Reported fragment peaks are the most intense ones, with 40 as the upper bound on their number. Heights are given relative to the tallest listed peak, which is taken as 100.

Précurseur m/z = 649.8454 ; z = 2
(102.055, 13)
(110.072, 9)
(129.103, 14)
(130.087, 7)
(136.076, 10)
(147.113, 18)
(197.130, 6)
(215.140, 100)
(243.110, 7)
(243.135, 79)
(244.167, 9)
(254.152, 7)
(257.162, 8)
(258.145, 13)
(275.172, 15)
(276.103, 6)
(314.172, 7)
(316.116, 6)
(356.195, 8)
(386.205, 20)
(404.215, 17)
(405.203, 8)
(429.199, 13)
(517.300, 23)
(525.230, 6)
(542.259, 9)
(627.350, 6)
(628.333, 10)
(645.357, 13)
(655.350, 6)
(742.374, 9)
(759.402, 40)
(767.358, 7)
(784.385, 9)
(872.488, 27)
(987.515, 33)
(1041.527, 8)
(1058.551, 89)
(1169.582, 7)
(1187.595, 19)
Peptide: M(ox)QLLNNDPLPK
Confidence in the match: 0.90
Matched intensity: 8%; Bond coverage: 3 of 10; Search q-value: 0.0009; Species: Saccharomyces cerevisiae; Neutral mass: 1297.676 Da
Assignments: {"129.103": "y1-H2O", "130.087": "y1-NH3", "147.113": "y1", "244.167": "y2", "276.103": "b2"}
Apparently also in the isolation window: LEADLNQLEQK, 2+, precursor 650.84. Ions: b2 243.135, y2 275.172, b3 314.172, y3 404.215, b4 429.199, y4 517.300, y5 645.357, y6 759.402, b7 784.385, y7 872.488, y8 987.515, y9 1058.551, y10 1187.595

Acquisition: The sample was prepared from Saccharomyces cerevisiae. Sample conditions: material: mitochondria; genotype: fmp40 deletion; method: Orbitrap Exploris 480, DDA positive mode. Peptides were generated by digestion with trypsin. Fragmentation method: HCD.